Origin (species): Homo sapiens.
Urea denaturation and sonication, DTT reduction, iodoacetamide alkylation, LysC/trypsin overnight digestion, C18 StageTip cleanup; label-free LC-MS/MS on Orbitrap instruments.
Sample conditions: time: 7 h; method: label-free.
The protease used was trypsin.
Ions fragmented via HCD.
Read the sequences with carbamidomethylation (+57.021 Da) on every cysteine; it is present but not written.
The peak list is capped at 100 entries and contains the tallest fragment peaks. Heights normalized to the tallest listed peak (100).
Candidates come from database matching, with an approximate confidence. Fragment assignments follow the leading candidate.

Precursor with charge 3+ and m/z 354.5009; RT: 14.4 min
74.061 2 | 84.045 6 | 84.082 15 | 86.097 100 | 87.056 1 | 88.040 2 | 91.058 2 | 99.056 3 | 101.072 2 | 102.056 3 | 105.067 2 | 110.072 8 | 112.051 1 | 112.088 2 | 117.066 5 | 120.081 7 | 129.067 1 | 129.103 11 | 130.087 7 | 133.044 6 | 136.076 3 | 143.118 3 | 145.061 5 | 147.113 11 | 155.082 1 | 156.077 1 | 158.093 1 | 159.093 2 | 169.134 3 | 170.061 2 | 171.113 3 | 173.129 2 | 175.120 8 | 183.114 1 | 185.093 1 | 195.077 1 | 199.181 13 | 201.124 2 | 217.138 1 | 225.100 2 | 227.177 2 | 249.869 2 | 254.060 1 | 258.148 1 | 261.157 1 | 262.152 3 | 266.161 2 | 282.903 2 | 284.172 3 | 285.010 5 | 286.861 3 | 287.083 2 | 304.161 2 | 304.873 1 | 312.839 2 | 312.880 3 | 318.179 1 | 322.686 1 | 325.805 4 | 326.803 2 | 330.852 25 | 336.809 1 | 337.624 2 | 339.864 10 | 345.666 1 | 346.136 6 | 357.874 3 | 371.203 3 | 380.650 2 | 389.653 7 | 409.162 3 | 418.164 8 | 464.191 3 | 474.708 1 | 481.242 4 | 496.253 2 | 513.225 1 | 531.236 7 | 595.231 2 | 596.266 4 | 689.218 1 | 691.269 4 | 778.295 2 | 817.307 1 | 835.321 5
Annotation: y1 +K at 147.113; y1++ at 74.061; y2 +H at 284.172; y3 +S at 371.203; y4 +C at 531.236; y5 +C at 691.269; y5++ at 346.136; y6 +S at 778.295; y6++ at 389.653; y7 +G at 835.321; y7++ at 418.164; y8++ +L at 474.708; b2 +LL at 227.177; y1-H2O at 129.103; y1-NH3 at 130.087; y2-H2O at 266.161; y4-H2O at 513.225; y5-NH3++ at 337.624; y6-H2O++ at 380.650; y7-H2O at 817.307; y7-H2O++ at 409.162; a2 at 199.181; int. GS-CO at 117.066; int. LG-CO at 143.118; int. GS at 145.061; int. LG at 171.113; int. SH at 225.100; imm. K-NH3 at 84.082; imm. L/I at 86.097; imm. H at 110.072; imm. C(cam) at 133.044
Leading candidate: LLGSCCSHK, 99%
Molecular formula: C42H72N14O14S2; From protein: HIRA-interacting protein 3 (HIRIP3, Q9BW71); Organism: Homo sapiens; Observed mass: 1060.481 Da; Residues the ladder does not order: none